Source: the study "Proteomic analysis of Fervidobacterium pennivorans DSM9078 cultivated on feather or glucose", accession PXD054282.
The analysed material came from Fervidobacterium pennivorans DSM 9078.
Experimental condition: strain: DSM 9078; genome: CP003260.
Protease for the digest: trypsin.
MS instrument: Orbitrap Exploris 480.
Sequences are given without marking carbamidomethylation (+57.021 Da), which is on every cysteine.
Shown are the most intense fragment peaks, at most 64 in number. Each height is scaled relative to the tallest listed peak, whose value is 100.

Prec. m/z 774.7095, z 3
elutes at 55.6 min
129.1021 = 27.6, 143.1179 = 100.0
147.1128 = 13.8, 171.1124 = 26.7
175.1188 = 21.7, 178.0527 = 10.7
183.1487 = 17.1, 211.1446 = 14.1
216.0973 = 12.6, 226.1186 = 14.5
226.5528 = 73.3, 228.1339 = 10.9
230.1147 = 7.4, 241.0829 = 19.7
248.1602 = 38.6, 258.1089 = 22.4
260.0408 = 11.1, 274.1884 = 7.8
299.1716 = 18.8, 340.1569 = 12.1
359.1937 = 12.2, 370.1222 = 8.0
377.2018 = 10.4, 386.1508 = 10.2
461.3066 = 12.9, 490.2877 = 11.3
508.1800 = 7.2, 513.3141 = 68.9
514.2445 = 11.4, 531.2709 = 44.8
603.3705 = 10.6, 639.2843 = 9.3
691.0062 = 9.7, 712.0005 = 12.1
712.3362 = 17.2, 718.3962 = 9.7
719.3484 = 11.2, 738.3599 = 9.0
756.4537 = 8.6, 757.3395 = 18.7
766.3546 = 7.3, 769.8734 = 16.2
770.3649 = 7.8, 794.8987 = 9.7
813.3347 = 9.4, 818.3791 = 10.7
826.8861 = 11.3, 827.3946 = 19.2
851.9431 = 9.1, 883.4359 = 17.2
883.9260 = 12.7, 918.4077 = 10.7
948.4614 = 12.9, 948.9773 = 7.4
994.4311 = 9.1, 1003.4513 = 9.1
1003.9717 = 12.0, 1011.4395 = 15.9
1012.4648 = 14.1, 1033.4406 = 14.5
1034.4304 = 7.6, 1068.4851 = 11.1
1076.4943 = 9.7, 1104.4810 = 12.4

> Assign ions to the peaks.
y1+ +K	147.1128
y2+ +T	248.1602
y3+ +E	377.2018
y4+ +L	490.2877
y5+ +L	603.3705
y6+ +D	718.3962
y12++	719.3484
y13++ +T	769.8734
y14++ +N	826.8861
y15++ +L	883.4359
y18++ +QEE	1076.4943
b2+ +GI	171.1124
b3+ +Q	299.1716
y1-H2O+	129.1021
y3-H2O+	359.1937
y14-CH4SO++	794.8987
y14-NH3++	818.3791
y17-NH3++	1003.9717
b10-H2O+	1068.4851
a2+	143.1179
y14++ iso1	827.3946

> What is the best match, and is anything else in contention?
GIQEELNTSNNEM(+15.99)KDLLETK 99%

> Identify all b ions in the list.
b2 and b3.

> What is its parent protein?
S-layer protein (Ferpe_1923, H9UEM9), residues 232 to 251.

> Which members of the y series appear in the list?
y1, y2, y3, y4, y5, y6, y12, y13, y14, y15 and y18.